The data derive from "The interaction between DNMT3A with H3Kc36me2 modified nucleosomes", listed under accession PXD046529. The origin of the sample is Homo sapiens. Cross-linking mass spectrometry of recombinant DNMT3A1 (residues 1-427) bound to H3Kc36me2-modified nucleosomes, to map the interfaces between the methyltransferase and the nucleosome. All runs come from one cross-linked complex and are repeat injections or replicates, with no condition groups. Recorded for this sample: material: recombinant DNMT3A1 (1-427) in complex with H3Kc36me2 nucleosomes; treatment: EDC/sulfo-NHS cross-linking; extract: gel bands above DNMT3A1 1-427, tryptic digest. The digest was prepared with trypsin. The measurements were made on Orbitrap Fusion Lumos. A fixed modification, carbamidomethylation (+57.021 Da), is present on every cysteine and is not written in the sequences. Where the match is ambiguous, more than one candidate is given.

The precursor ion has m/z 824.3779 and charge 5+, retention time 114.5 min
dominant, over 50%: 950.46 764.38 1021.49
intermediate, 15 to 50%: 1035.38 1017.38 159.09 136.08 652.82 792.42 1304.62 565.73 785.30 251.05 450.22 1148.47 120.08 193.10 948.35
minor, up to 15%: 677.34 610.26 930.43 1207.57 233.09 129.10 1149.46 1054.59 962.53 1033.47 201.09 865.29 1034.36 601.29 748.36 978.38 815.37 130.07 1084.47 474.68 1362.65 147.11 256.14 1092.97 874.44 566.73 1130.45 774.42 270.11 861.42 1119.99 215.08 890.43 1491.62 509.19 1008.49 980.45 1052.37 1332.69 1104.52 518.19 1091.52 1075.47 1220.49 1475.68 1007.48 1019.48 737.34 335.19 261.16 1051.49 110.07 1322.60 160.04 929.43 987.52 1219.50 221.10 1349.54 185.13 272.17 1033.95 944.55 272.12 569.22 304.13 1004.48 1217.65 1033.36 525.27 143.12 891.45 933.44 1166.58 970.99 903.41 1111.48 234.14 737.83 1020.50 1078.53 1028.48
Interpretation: HMNADTDYSIAEAAFNK(ac)GETAM(ox)TINGPWAWSNIDTSK as its M+2 isotope
Conf.: fairly confident
Mods: acetylation on K17 and oxidation on M22
Elemental formula: C178H263N47O62S2
Calculated monoisotopic mass: 4114.8313 Da
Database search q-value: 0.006
Protein match: Maltose/maltodextrin-binding periplasmic protein (malE, P0AEX9)
Species: Escherichia coli
Precursor neutral mass: 4116.853 Da (M+2 peak)
Labelled peaks:
mz,ion
950.46,y8+
764.38,y7+
1021.49,y9+
1035.38,b9+
1017.38,b9-H2O+
159.09,y3-H2O++
136.08,immonium Y
652.82,y11++
1304.62,y11+
565.73,b10-H2O++
450.22,y4+
1148.47,b10+
120.08,immonium F
948.35,b8+
677.34,y6+
610.26,b11++
1207.57,y10+
129.10,y1-H2O+
201.09,int(AE)
474.68,b8++
147.11,y1+
1130.45,b10-H2O+
509.19,b9-H2O++
518.19,b9++
1220.49,b11+ iso1
1475.68,y13+
335.19,y3+
110.07,immonium H
1219.50,b11+
185.13,int(IA)
272.12,int(AEA)
569.22,b5+
143.12,immonium K(ac)
234.14,y2+